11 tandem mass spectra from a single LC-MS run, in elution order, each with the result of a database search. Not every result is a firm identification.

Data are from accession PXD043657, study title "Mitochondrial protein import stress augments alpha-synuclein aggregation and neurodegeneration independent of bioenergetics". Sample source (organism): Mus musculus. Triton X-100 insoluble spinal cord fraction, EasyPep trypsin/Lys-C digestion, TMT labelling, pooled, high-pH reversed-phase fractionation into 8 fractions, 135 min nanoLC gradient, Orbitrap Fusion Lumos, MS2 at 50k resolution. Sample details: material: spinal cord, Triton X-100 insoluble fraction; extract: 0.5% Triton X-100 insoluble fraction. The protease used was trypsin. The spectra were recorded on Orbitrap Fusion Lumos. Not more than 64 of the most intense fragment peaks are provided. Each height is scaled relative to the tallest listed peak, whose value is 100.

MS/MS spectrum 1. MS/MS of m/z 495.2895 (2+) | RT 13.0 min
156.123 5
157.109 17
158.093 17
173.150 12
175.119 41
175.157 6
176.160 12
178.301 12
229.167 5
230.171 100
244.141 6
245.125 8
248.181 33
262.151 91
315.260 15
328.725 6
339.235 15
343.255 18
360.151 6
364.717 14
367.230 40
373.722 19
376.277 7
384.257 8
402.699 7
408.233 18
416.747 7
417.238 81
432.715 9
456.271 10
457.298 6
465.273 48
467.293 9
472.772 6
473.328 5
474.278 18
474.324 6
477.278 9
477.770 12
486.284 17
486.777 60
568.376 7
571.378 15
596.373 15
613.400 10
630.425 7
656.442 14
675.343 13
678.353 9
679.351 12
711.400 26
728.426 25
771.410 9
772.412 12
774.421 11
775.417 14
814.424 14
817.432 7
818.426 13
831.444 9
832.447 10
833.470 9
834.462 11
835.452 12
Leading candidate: [TMT6plex]-LGGRDSR
Probability: 95%
Formula: C37[13C]4H73N14[15N]O13 | Monoisotopic mass: 988.5617 Da
Fragment assignments: {"y1": 175.119, "y2": 262.151, "b1": 343.255, "b3": 457.298, "b4": 613.400, "b5": 728.426, "b5^2": 364.717, "b6^2": 408.233, "y1-18": 157.109, "y1-17": 158.093, "y2-18": 244.141, "y2-17": 245.125, "y3-17": 360.151, "b4-17": 596.373, "b5-17": 711.400, "a1": 315.260, "parent-18^2": 486.284, "parent-17^2": 486.777, "cleaved tag": 230.171}

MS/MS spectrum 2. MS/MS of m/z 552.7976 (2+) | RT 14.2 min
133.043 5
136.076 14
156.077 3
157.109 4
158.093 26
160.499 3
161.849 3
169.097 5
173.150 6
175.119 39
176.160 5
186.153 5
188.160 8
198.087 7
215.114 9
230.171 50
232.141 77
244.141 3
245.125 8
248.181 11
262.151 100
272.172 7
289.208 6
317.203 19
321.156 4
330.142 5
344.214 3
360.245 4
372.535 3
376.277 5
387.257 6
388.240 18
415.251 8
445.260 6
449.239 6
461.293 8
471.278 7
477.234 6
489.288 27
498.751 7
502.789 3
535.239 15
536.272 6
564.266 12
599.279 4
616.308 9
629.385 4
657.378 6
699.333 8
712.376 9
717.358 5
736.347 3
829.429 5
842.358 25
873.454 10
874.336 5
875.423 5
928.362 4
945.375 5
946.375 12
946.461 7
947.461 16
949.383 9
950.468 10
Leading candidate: [TMT6plex]-SATPATDGR
Probability: 99%
Formula: C42[13C]4H78N13[15N]O17 | Monoisotopic mass: 1103.5774 Da | From protein: CaM kinase-like vesicle-associated protein (Camkv, Q3UHL1)
Fragment assignments: {"y1": 175.119, "y2": 232.141, "y6": 616.308, "y7": 717.358, "b1": 317.203, "b2": 388.240, "b3": 489.288, "b5": 657.378, "b7": 873.454, "y1-18": 157.109, "y1-17": 158.093, "y2-17": 215.114, "y3-17": 330.142, "y6-17": 599.279, "b3-18": 471.278, "a1": 289.208, "a2": 360.245, "a3": 461.293, "a5": 629.385, "cleaved tag": 230.171}

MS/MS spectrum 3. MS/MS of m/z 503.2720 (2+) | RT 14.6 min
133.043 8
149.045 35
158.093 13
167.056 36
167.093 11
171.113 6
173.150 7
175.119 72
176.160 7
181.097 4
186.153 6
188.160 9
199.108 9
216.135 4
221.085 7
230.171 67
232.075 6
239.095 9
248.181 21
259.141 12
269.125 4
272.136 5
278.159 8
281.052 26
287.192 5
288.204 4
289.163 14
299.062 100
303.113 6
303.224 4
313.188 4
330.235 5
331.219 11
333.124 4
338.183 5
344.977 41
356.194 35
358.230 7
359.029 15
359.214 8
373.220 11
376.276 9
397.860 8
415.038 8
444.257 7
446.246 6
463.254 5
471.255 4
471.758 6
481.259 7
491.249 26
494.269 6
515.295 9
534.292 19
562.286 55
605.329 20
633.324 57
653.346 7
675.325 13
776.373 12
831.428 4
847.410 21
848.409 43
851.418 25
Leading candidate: [TMT6plex]-TC[Carbamidomethyl]AAPTR
Probability: 99%
Formula: C38[13C]4H73N12[15N]O13S | Monoisotopic mass: 1004.5276 Da | From protein: Ankyrin-1 (Ank1, Q02357)
Fragment assignments: {"y1": 175.119, "y3": 373.220, "y4": 444.257, "y5": 515.295, "y6": 675.325, "b1": 331.219, "b2": 491.249, "b3": 562.286, "b4": 633.324, "b6": 831.428, "y1-17": 158.093, "y2-17": 259.141, "y3-17": 356.194, "a1": 303.224, "a2": 463.254, "a3": 534.292, "a4": 605.329, "parent-18^2": 494.269, "internal C[Carbamidomethyl]AA": 303.113, "imm. C(cam)": 133.043, "cleaved tag": 230.171}

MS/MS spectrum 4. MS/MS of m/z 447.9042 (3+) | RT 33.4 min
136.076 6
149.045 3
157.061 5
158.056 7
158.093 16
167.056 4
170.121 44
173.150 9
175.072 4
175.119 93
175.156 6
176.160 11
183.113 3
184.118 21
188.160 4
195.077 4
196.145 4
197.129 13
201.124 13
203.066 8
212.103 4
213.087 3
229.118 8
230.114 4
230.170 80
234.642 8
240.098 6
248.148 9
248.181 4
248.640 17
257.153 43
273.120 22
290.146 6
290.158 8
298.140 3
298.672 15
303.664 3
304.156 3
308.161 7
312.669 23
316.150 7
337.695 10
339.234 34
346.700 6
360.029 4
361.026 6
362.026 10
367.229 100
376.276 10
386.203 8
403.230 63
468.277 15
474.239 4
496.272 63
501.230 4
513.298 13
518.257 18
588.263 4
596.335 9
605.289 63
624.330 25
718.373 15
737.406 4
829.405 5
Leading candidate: [TMT6plex]-HEQISDLDR
Probability: 99%
Formula: C53[13C]4H93N16[15N]O20 | Monoisotopic mass: 1340.6887 Da | From protein: Tripeptidyl-peptidase 2 (Tpp2, Q64514)
Fragment assignments: {"y1": 175.119, "y2": 290.146, "y3": 403.230, "y4": 518.257, "y5": 605.289, "y6": 718.373, "b1": 367.229, "b1^2": 184.118, "b2": 496.272, "b2^2": 248.640, "b3": 624.330, "b3^2": 312.669, "y1-17": 158.093, "y2-17": 273.120, "y3-17": 386.203, "y4-17": 501.230, "y5-17": 588.263, "y7-17": 829.405, "b3-18^2": 303.664, "b3-17^2": 304.156, "a1": 339.234, "a2": 468.277, "a3": 596.335, "internal SD-28": 175.072, "internal IS-18": 183.113, "internal IS": 201.124, "internal SD": 203.066, "internal DL": 229.118, "internal ISD-18": 298.140, "internal ISD": 316.150, "cleaved tag": 230.170}

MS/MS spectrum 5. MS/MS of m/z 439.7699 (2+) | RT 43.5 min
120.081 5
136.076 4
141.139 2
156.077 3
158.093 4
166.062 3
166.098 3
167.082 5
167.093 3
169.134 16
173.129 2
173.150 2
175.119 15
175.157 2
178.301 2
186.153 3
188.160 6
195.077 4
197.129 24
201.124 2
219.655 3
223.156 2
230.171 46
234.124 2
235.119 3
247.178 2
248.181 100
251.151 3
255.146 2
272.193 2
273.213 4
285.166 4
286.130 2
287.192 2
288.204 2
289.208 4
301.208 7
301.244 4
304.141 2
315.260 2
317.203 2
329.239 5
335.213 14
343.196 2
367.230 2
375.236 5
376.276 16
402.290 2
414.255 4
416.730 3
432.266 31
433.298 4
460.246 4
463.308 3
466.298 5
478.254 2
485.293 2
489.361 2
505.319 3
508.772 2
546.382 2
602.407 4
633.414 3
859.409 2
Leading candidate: unassigned

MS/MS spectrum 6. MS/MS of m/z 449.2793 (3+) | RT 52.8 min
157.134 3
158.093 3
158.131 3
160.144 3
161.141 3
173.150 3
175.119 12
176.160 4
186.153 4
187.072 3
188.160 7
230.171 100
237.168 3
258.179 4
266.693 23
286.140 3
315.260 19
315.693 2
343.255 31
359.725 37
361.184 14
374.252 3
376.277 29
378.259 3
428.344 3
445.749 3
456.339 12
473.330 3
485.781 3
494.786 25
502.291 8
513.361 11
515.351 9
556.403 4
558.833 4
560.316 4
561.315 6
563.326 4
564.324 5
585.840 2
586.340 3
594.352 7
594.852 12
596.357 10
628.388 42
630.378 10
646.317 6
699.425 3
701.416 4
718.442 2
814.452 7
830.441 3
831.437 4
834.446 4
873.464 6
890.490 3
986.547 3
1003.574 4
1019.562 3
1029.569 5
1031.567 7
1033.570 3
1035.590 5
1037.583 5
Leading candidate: [TMT6plex]-IIGDADRK[TMT6plex]
Probability: 99%
Formula: C53[13C]8H106N14[15N]2O17 | Monoisotopic mass: 1344.8131 Da | From protein: Nuclease EXOG, mitochondrial (Exog, Q8C163)
Fragment assignments: {"y1": 376.277, "y2^2": 266.693, "y4": 718.442, "y4^2": 359.725, "y6": 890.490, "y6^2": 445.749, "y7": 1003.574, "y7^2": 502.291, "b1": 343.255, "b2": 456.339, "b3": 513.361, "b4": 628.388, "b5": 699.425, "b6": 814.452, "b7^2": 485.781, "y2-17": 515.351, "y2-17^2": 258.179, "y3-17": 630.378, "y3-17^2": 315.693, "y4-17": 701.416, "y6-17": 873.464, "y7-17": 986.547, "a1": 315.260, "a2": 428.344, "internal DA": 187.072, "internal IGD": 286.140, "cleaved tag": 230.171}

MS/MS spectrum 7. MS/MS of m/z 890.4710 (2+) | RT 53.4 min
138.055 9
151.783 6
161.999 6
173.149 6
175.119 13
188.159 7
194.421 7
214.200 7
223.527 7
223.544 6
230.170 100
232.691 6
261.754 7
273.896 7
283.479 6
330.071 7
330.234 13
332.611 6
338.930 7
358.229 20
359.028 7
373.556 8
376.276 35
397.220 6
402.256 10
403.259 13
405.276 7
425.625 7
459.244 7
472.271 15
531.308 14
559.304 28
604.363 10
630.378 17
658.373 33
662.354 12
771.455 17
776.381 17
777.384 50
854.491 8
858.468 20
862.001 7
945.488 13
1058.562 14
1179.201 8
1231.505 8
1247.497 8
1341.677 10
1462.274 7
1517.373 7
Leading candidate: [TMT6plex]-QNSVLM[Oxidation]EENNK[TMT6plex]
Probability: 99%
Formula: C68[13C]8H128N18[15N]2O26S | Monoisotopic mass: 1778.9238 Da | From protein: Huntingtin-associated protein 1 (Hap1, O35668)
Fragment assignments: {"y1": 376.276, "y3": 604.363, "b1": 358.229, "b2": 472.271, "b3": 559.304, "b4": 658.373, "b5": 771.455, "y6-64": 945.488, "y7-64": 1058.562, "b6-64": 854.491, "a1": 330.234, "a3": 531.308, "a4": 630.378, "parent-64^2": 858.468, "cleaved tag": 230.170}

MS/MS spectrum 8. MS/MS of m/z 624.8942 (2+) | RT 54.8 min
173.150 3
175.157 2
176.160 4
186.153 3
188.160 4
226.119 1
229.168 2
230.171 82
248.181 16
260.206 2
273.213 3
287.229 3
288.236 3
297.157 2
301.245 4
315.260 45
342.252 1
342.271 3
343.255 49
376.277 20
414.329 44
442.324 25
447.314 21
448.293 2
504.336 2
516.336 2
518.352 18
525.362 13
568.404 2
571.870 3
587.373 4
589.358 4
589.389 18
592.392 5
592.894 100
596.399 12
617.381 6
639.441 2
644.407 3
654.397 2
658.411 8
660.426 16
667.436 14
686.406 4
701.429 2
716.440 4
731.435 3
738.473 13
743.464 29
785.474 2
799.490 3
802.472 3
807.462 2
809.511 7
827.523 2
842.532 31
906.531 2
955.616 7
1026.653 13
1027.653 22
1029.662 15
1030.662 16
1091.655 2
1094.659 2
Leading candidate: [TMT6plex]-IVM[Oxidation]AAAAK[TMT6plex]
Probability: 99%
Formula: C50[13C]8H103N11[15N]2O14S | Monoisotopic mass: 1247.7677 Da
Fragment assignments: {"y1": 376.277, "y2": 447.314, "y3": 518.352, "y4": 589.389, "y5": 660.426, "y6": 807.462, "y7": 906.531, "b1": 343.255, "b2": 442.324, "b3": 589.358, "b5": 731.435, "b6": 802.472, "y6-64": 743.464, "y7-64": 842.532, "b3-64": 525.362, "b4-64": 596.399, "b5-64": 667.436, "b6-64": 738.473, "b7-64": 809.511, "a1": 315.260, "a2": 414.329, "parent-64^2": 592.894, "cleaved tag": 230.171}

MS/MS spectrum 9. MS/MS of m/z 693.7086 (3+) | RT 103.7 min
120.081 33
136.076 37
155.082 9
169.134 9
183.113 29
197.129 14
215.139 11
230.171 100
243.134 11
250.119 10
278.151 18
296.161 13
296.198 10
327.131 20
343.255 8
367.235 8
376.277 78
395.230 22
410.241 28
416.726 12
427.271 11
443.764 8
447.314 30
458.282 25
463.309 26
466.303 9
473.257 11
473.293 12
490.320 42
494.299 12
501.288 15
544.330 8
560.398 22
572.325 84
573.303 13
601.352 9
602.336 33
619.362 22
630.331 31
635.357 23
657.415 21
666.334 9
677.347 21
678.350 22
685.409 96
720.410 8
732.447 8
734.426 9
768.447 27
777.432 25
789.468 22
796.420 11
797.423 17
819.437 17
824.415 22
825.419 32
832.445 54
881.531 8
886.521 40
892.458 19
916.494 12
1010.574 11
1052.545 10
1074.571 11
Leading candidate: [TMT6plex]-LDNLM[Oxidation]LELDGTENK[TMT6plex]
Probability: 99%
Formula: C83[13C]8H153N19[15N]2O31S | Monoisotopic mass: 2078.0971 Da | From protein: Gamma-enolase (Eno2, P17183)
Fragment assignments: {"y1": 376.277, "y2": 490.320, "y3": 619.362, "y4": 720.410, "y5": 777.432, "y6": 892.458, "b1": 343.255, "b2": 458.282, "b3": 572.325, "b4": 685.409, "b5": 832.445, "b7": 1074.571, "y2-17": 473.293, "y3-18": 601.352, "y3-17": 602.336, "b5-64": 768.447, "b6-64": 881.531, "b7-64": 1010.574, "a3": 544.330, "a4": 657.415, "cleaved tag": 230.171}
Likely also present: [TMT6plex]-DQFGFINYEVGDSK[TMT6plex] (3+), giving y2 463.309, b2 473.257, y4 635.357, b4 677.347, y5 734.426, b5 824.415

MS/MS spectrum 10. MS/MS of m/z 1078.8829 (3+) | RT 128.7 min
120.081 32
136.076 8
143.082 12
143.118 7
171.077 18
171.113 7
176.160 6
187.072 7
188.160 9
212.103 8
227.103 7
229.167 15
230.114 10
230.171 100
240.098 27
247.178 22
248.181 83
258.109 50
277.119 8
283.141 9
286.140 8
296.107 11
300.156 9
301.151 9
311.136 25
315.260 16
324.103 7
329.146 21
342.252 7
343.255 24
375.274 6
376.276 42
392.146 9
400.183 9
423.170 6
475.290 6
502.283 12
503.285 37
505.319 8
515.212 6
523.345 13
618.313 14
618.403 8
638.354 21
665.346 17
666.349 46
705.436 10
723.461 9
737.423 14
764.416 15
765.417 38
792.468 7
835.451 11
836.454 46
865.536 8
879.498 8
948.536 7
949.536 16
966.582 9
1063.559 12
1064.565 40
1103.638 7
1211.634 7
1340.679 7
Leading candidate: no reliable match

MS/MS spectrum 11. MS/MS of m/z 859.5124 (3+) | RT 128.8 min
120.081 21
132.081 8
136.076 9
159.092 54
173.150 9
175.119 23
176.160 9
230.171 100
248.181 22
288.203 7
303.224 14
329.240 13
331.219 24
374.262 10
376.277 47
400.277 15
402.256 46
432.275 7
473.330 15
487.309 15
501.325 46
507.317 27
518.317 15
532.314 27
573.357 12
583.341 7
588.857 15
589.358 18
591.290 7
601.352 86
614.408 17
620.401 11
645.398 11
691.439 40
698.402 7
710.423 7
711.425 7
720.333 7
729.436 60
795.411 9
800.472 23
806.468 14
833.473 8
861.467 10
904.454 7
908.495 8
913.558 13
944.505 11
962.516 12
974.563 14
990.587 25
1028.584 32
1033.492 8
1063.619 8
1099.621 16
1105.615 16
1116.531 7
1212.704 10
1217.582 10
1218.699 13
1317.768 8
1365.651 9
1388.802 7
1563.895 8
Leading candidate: [TMT6plex]-K[TMT6plex]FEAEILEAISSNSVVIIR
Probability: 90%
Formula: C111[13C]8H200N26[15N]2O34 | Monoisotopic mass: 2575.4991 Da | From protein: ATP-dependent RNA helicase A (Dhx9, O70133)
Fragment assignments: {"y1": 175.119, "y2": 288.203, "y9": 974.563, "b3^2": 432.275, "b5": 1063.619, "b5^2": 532.314, "b6^2": 588.857, "b7^2": 645.398, "imm. F": 120.081, "cleaved tag": 230.171, "b6^2 iso1": 589.358}